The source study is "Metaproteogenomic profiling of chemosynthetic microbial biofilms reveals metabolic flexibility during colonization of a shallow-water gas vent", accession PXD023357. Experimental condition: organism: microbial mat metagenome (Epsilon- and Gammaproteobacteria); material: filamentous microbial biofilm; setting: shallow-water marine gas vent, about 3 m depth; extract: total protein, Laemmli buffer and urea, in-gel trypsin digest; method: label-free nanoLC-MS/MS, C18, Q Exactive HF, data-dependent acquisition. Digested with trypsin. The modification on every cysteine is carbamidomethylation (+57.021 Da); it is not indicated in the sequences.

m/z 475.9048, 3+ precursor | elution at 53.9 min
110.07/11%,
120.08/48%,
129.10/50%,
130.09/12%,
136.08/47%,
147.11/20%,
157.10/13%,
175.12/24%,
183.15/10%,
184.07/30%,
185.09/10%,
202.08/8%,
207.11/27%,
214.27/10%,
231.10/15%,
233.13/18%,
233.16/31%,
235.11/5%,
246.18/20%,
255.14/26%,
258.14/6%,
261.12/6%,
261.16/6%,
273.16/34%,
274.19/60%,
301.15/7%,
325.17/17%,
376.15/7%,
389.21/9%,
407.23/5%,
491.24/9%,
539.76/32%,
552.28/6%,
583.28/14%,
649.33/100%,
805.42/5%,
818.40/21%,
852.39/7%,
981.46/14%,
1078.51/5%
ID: LFSPYGEKDNQK
P(correct): 99%
Mods: none; Chemical formula: C64H96N16O21; Monoisotopic mass: 1424.6936 Da; Precursor error: -0.7 ppm; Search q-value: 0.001; Precursor neutral mass: 1424.693 Da; Order taken from the database: L1-F2, G6-D9, N10-Q11
Interpreted peaks: 147.11 (y(1)); 389.21 (y(3)); 818.40 (y(7)); 981.46 (y(8)); 491.24 (y(8)++); 1078.51 (y(9)); 539.76 (y(9)++); 583.28 (y(10)++); 261.16 (b(2)); 129.10 (y(1)-H2O); 130.09 (y(1)-NH3); 258.14 (y(2)-NH3); 233.16 (a(2)); 120.08 (imm(F)); 136.08 (imm(Y))